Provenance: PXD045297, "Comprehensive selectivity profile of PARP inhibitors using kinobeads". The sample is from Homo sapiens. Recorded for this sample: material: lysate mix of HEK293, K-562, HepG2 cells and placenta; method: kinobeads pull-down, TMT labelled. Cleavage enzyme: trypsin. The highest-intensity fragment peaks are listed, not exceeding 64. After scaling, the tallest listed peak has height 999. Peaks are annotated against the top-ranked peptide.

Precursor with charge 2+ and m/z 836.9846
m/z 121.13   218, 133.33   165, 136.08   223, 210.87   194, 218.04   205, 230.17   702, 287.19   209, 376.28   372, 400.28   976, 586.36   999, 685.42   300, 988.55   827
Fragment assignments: 230.17 whole tag | 287.19 b1 | 376.28 y1 | 400.28 b2 | 586.36 b3 | 685.42 b4 | 988.55 y7
Best hit: [+229.1629]-GIWVPEGETVK[+229.1629] (99%)
Mass error: -3.3 ppm; Share of listed intensity explained: 81%; Bond coverage: 5 of 10; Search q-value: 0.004; Protein's organism: Homo sapiens; Precursor neutral mass: 1671.955 Da; Order not fixed by the main ion series: P5-V10